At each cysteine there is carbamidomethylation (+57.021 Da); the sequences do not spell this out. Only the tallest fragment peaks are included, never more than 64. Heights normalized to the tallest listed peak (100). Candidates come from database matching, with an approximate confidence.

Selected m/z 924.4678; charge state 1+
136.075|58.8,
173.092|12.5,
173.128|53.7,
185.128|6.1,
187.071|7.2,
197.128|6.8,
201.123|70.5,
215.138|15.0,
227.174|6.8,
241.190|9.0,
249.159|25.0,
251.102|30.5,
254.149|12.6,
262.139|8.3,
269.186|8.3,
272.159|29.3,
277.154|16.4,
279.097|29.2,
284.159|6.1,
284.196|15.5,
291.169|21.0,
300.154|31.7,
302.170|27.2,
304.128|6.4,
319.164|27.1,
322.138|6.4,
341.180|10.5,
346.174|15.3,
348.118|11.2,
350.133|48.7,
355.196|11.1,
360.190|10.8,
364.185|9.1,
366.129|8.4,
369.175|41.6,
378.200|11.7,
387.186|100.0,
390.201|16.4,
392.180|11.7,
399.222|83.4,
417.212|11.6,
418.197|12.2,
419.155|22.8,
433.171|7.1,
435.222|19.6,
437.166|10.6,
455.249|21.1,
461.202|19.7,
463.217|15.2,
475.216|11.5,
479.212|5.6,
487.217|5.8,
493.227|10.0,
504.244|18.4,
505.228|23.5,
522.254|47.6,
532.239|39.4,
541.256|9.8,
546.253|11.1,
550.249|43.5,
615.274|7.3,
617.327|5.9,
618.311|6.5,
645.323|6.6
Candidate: SLADYITAA, probability 99%
Precursor mass error: +0.6 ppm
Bonds covered: 5 of 8
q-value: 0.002
Source protein: DNA replication licensing factor MCM7 (MCM7, P33993)
Order not fixed by the main ion series: S1-L2, T7-A9
Labelled peaks:
136.075|58.8 imm Y,
173.092|12.5 ?,
173.128|53.7 a2,
185.128|6.1 ?,
187.071|7.2 ?,
197.128|6.8 ?,
201.123|70.5 b2,
215.138|15.0 ?,
227.174|6.8 ?,
241.190|9.0 ?,
249.159|25.0 ?,
251.102|30.5 ?,
254.149|12.6 ?,
262.139|8.3 y3,
269.186|8.3 ?,
272.159|29.3 b3,
277.154|16.4 ?,
279.097|29.2 ?,
284.159|6.1 ?,
284.196|15.5 ?,
291.169|21.0 ?,
300.154|31.7 internal-LAD,
302.170|27.2 ?,
304.128|6.4 ?,
319.164|27.1 ?,
322.138|6.4 ?,
341.180|10.5 ?,
346.174|15.3 ?,
348.118|11.2 ?,
350.133|48.7 internal-ADY,
355.196|11.1 ?,
360.190|10.8 internal-YIT-H2O,
364.185|9.1 ?,
366.129|8.4 ?,
369.175|41.6 b4-H2O,
378.200|11.7 internal-YIT,
387.186|100.0 b4,
390.201|16.4 ?,
392.180|11.7 internal-DYI,
399.222|83.4 ?,
417.212|11.6 ?,
418.197|12.2 ?,
419.155|22.8 ?,
433.171|7.1 ?,
435.222|19.6 ?,
437.166|10.6 ?,
455.249|21.1 ?,
461.202|19.7 ?,
463.217|15.2 internal-LADY,
475.216|11.5 ?,
479.212|5.6 ?,
487.217|5.8 ?,
493.227|10.0 internal-DYIT,
504.244|18.4 ?,
505.228|23.5 ?,
522.254|47.6 a5,
532.239|39.4 b5-H2O,
541.256|9.8 ?,
546.253|11.1 ?,
550.249|43.5 b5,
615.274|7.3 ?,
617.327|5.9 ?,
618.311|6.5 ?,
645.323|6.6 b6-H2O

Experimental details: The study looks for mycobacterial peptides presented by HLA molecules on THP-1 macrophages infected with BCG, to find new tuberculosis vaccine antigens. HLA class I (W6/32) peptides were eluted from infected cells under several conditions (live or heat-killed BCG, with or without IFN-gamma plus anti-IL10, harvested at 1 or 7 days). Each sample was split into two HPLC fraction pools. Sample details: organism: Homo sapiens infected with Mycobacterium bovis BCG; strain: THP-1; material: macrophage-like cells (PMA-differentiated); treatment: infection with BCG-GFP; extract: HLA class I-bound peptides (W6/32 immunoprecipitation); fraction: pooled odd HPLC fractions. No protease was added before measurement. The data come from Orbitrap Fusion Lumos.